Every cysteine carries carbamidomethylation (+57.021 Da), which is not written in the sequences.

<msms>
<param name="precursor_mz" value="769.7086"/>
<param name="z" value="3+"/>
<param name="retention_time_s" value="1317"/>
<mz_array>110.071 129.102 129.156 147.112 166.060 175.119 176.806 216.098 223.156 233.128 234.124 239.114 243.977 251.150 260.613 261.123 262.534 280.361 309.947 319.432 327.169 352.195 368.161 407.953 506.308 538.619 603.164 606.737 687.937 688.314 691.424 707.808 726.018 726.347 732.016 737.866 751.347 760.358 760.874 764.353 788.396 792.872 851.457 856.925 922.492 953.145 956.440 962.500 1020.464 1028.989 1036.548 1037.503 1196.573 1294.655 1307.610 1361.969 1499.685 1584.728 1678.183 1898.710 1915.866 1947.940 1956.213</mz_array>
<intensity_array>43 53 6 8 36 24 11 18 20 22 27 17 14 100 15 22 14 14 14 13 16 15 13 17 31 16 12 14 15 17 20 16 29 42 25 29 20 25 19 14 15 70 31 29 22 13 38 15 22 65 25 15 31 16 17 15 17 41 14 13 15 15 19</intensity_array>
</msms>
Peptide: IHTNEKPYQCNACGKAFIR, probability 0.99
Modifications: only the fixed ones
Calculated mass: 2306.1048 Da
Explained intensity: 48%
Observed mass: 2306.104 Da
Ion assignments: 251.15 [b2], 792.87 [y13++], 1028.99 [y17++], 110.07 [H immonium], 1584.73 [y13], 506.31 [y4], 851.46 [y7], 1196.57 [y10], 856.93 [y14++], 732.02 [y18+++], 1036.55 [y9], 175.12 [y1], 261.12 [internal-PY], 922.49 [y8], 233.13 [internal-PY-CO], 1020.46 [y17-NH3++], 223.16 [a2], 691.42 [y6], 216.10 [internal-TN], 1307.61 [y11-NH3], 239.11 [internal-HT], 352.20 [b3]

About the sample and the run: Conditions of this sample: run type: standard. The technique used to fragment the peptides was HCD. No biological sample was used; the peptides were synthesised.